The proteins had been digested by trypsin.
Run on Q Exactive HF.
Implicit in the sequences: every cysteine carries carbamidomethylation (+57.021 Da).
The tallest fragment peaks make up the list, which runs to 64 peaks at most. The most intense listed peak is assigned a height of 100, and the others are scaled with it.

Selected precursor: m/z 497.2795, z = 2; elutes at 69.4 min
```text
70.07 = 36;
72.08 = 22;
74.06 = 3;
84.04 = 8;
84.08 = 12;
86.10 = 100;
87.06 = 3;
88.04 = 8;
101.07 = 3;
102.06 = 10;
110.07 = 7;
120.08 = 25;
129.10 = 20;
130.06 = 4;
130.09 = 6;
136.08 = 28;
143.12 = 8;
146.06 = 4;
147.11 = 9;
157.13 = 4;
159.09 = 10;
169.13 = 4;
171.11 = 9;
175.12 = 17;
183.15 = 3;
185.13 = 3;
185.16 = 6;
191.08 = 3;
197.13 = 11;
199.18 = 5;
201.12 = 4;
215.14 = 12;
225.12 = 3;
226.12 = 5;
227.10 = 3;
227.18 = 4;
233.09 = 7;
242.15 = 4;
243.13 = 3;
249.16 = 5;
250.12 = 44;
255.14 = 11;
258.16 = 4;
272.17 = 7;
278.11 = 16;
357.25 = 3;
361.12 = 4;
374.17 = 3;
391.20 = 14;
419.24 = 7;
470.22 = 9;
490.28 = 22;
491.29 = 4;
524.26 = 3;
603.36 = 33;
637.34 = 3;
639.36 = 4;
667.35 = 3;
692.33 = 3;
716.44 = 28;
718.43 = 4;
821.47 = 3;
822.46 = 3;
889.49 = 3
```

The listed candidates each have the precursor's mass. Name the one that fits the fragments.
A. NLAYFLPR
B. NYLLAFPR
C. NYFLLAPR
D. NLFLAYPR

B - NYLLAFPR.

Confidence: 99%
Matched peaks:
175.12	y1
272.17	y2
419.24	y3
490.28	y4
603.36	y5
716.44	y6
278.11	b2
391.20	b3
255.14	y2-17
374.17	b3-17
87.06	a1
250.12	a2
157.13	int LA-28
185.13	int LA
199.18	int LL-28
227.18	int LL
70.07	imm(P)
86.10	imm(L/I)
120.08	imm(F)
136.08	imm(Y)
Probable co-eluting peptide: VAALIYWR/2 at m/z 496.29, with b2 171.11, b3 242.15, y3 524.26, y4 637.34, y6 821.47